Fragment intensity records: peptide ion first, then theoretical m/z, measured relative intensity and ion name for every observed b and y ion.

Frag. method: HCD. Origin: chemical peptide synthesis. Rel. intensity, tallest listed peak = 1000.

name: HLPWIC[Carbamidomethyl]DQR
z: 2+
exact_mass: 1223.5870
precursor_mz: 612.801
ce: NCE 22
mz_array: [251.150, 303.178, 487.729, 544.271, 922.424, 974.451, 1087.535]
intensity_array: [830, 130, 60, 40, 110, 1000, 20]
label: ["b2", "y2", "y7^2+", "y8^2+", "b7", "y7", "y8"]

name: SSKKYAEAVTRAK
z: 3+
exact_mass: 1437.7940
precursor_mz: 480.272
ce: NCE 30
mz_array: [175.071, 238.153, 287.687, 323.206, 333.184, 374.251, 387.727, 397.706, 423.246, 431.261, 433.224, 475.299, 504.777, 568.825, 574.367, 594.325, 632.872, 645.404, 646.852, 665.362, 676.388, 774.447, 794.404, 865.441, 1008.547]
intensity_array: [230, 60, 150, 300, 120, 90, 110, 200, 110, 70, 350, 1000, 130, 340, 630, 70, 350, 670, 120, 120, 150, 150, 120, 170, 80]
label: ["b2", "y4^2+", "y5^2+", "y6^2+", "b6^2+", "y3", "y7^2+", "b7^2+", "y8^2+", "b4", "b8^2+", "y4", "y9^2+", "y10^2+", "y5", "b5", "y11^2+", "y6", "b12^2+", "b6", "y12^2+", "y7", "b7", "b8", "y9"]

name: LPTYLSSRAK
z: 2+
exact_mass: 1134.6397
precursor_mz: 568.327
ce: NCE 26
mz_array: [147.113, 211.144, 218.150, 312.192, 461.283, 463.259, 475.255, 495.274, 511.785, 548.315, 588.339, 661.399, 824.462, 918.504, 925.510, 989.541, 1022.563]
intensity_array: [40, 90, 20, 70, 30, 110, 70, 20, 1000, 200, 50, 200, 170, 10, 310, 30, 80]
label: ["y1", "b2", "y2", "b3", "y4", "y8^2+", "b4", "b9^2+", "y9^2+", "y5", "b5", "y6", "y7", "b8", "y8", "b9", "y9"]

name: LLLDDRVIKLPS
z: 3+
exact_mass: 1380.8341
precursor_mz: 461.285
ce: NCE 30
mz_array: [106.050, 203.103, 227.175, 316.187, 406.771, 444.282, 455.286, 464.285, 521.798, 533.835, 578.340, 634.882, 825.483, 1066.662]
intensity_array: [10, 1000, 160, 90, 20, 20, 20, 150, 90, 70, 450, 190, 30, 100]
label: ["y1", "y2", "b2", "y3", "y7^2+", "y4", "b4", "y8^2+", "y9^2+", "b9^2+", "y10^2+", "y11^2+", "b7", "b9"]

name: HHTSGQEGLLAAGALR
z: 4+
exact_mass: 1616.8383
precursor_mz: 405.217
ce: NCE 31
mz_array: [175.119, 180.124, 244.153, 275.125, 288.203, 324.646, 359.240, 376.173, 389.167, 416.262, 417.678, 463.205, 474.220, 487.299, 520.226, 530.762, 558.336, 566.281, 648.285, 671.420, 777.327, 834.349, 947.433]
intensity_array: [220, 10, 40, 160, 110, 190, 120, 50, 180, 1000, 740, 30, 200, 790, 70, 30, 620, 20, 130, 80, 30, 580, 250]
label: ["y1", "y3^2+", "y5^2+", "b2", "y2", "b6^2+", "y3", "b3", "b7^2+", "y4", "b8^2+", "b4", "b9^2+", "y5", "b5", "b10^2+", "y6", "b11^2+", "b6", "y7", "b7", "b8", "b9"]

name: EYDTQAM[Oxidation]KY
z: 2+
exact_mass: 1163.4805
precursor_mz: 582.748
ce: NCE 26
mz_array: [182.081, 293.113, 310.176, 328.657, 379.181, 408.140, 436.695, 457.212, 509.188, 518.226, 528.249, 637.246, 656.307, 708.284, 757.355, 872.382, 983.414, 1035.445]
intensity_array: [630, 140, 640, 30, 170, 60, 80, 410, 70, 100, 900, 20, 480, 40, 480, 1000, 80, 60]
label: ["y1", "b2", "y2", "y5^2+", "y6^2+", "b3", "y7^2+", "y3", "b4", "y8^2+", "y4", "b5", "y5", "b6", "y6", "y7", "b8", "y8"]

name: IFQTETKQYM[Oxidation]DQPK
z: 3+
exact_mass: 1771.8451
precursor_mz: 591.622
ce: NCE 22
mz_array: [244.166, 261.160, 372.224, 389.218, 487.251, 490.266, 527.255, 570.290, 577.779, 634.286, 642.300, 692.824, 756.854, 797.350, 830.388, 925.408]
intensity_array: [30, 260, 20, 70, 10, 10, 20, 20, 90, 20, 90, 490, 1000, 20, 380, 10]
label: ["y2", "b2", "y3", "b3", "y4", "b4", "y8^2+", "b9^2+", "y9^2+", "y5", "y10^2+", "y11^2+", "y12^2+", "y6", "y13^2+", "y7"]

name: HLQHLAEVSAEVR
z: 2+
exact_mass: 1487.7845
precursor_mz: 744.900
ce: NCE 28
mz_array: [175.119, 251.150, 274.187, 379.209, 403.230, 474.267, 516.268, 555.799, 561.299, 608.309, 619.828, 629.352, 660.367, 676.370, 700.389, 789.410, 829.432, 860.447, 928.500, 973.531, 1015.532, 1086.569, 1110.590, 1215.612, 1238.649, 1314.680, 1351.733]
intensity_array: [180, 1000, 390, 340, 30, 50, 190, 160, 160, 40, 210, 320, 190, 370, 100, 220, 110, 690, 90, 440, 10, 20, 690, 170, 880, 60, 60]
label: ["y1", "b2", "y2", "b3", "y3", "y4", "b4", "y10^2+", "y5", "b11^2+", "y11^2+", "b5", "y6", "y12^2+", "b6", "y7", "b7", "y8", "b8", "y9", "b9", "b10", "y10", "b11", "y11", "b12", "y12"]